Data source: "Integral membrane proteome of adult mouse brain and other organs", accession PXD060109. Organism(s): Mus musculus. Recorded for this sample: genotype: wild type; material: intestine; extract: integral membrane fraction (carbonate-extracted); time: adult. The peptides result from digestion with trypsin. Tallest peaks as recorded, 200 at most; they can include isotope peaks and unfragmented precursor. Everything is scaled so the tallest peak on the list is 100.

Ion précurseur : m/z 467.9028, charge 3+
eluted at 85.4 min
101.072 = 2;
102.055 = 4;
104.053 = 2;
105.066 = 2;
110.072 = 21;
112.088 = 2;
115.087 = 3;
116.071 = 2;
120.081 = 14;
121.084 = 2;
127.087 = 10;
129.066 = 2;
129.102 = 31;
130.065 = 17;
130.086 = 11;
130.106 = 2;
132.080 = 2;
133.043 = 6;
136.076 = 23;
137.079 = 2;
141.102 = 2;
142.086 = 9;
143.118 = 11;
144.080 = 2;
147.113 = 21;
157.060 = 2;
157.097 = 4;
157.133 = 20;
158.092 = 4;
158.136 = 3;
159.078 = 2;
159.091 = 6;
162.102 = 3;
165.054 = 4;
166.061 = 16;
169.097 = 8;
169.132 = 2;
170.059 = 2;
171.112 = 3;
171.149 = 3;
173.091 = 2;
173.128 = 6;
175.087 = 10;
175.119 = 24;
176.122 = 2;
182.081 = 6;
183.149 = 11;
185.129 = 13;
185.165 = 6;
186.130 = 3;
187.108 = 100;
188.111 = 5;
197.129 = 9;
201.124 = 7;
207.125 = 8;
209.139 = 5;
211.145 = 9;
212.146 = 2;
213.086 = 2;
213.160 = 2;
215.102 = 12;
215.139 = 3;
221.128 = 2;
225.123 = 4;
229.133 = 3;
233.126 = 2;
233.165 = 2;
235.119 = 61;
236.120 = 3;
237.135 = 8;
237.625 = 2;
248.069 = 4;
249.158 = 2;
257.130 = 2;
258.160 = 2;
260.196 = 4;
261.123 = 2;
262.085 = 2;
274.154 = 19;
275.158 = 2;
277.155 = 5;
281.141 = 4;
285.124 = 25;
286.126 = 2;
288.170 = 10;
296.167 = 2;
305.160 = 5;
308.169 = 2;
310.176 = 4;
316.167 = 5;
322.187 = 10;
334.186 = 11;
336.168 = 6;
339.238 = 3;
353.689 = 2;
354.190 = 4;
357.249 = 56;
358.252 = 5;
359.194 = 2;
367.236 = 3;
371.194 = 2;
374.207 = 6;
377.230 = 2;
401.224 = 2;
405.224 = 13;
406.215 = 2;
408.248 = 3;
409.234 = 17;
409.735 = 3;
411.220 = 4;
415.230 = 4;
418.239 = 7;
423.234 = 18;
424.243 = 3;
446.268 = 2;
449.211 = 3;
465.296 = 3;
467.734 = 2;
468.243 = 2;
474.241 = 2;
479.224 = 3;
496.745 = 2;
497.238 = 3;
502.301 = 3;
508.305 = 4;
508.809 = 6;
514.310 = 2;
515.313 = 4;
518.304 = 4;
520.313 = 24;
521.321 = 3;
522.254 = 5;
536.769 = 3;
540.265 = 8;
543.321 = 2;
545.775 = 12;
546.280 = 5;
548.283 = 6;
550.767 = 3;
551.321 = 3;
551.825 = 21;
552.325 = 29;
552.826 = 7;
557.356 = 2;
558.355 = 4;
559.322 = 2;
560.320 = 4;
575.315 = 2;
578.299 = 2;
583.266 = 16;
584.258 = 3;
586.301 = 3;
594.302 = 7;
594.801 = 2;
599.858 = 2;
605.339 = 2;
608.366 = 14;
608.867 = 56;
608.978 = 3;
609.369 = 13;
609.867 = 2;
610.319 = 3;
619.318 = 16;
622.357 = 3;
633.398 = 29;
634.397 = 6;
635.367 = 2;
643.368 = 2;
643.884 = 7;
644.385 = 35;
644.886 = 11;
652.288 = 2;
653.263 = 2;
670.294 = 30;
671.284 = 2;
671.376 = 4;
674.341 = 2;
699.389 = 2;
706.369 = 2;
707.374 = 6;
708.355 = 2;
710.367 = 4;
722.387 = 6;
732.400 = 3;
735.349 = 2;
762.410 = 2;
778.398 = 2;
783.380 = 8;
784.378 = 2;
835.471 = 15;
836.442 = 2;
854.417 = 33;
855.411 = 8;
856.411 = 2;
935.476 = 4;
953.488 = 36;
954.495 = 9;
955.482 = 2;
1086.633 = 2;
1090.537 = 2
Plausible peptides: {"DVPHVALSC(cam)TFR": "confident, 99%"}
Mods: carbamidomethylation on C9
Formula: C61H96N18O18S
Theoretical neutral mass: 1400.6871 Da
Precursor error: -0.4 ppm
Neutral mass: 1400.687 Da
Residues whose order the peaks leave open: D1-V2
What each peak is: 175.119: y1, 322.187: y2, 423.234: y3, 583.266: y4, 670.294: y5, 783.380: y6, 854.417: y7, 953.488: y8, 1090.537: y9, 545.775: y9++, 594.302: y10++, 215.102: b2, 449.211: b4, 548.283: b5, 619.318: b6, 732.400: b7, 158.092: y1-NH3, 305.160: y2-NH3, 405.224: y3-H2O, 652.288: y5-H2O, 653.263: y5-NH3, 935.476: y8-H2O, 536.769: y9-H2O++, 187.108: a2, 308.169: HVA internal, 334.186: VPH internal, 518.304: PHVAL internal, 605.339: PHVALS internal, 110.072: Imm-H, 112.088: Imm-R-NH3, 120.081: Imm-F, 133.043: Imm-C(cam), 121.084: Imm-F 13C, 176.122: y1 13C, 188.111: a2 13C, 546.280: y9++ 13C, 594.801: y10++ 13C, 784.378: y6 13C, 954.495: y8 13C